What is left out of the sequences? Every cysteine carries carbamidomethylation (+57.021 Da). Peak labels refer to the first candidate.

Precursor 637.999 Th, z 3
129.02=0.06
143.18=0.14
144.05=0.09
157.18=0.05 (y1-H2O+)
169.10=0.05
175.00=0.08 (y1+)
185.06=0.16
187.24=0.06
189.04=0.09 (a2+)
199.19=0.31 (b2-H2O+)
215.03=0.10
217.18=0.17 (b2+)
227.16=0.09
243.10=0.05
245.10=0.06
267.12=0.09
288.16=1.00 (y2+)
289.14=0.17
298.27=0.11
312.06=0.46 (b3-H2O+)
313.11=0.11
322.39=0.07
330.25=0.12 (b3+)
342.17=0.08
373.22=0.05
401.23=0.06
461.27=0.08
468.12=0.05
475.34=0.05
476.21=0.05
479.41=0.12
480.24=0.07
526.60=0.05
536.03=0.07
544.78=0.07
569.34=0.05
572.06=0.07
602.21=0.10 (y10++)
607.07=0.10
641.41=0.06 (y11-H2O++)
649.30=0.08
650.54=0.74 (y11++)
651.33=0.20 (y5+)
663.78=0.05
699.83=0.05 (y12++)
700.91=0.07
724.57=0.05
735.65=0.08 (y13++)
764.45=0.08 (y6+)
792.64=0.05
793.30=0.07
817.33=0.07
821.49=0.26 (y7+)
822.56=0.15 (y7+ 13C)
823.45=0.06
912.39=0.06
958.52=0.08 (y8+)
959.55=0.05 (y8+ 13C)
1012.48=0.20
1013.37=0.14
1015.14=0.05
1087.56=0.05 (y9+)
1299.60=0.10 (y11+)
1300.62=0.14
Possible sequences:
1. DTLIAVPDEHGLTFDIR (99%)
Formula: C85H134N22O28; Share of listed intensity explained: 55%; Bonds covered: 13 of 16; From protein: Protocatechuate 3,4-dioxygenase, alpha subunit (pcaG, A0QVK1); Residues the ladder does not order: D1-T2, T13-D15

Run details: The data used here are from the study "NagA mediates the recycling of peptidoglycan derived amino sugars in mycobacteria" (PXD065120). Organism of origin: Mycolicibacterium smegmatis. Recorded for this sample: material: whole cells; medium: Middlebrook 7H9; time: mid-exponential phase (OD600 0.8); genotype: nagA deletion mutant. Cleavage enzyme: trypsin. Instrument | Orbitrap Fusion. Fragment masses are of low resolution, good to about 0.5 m/z.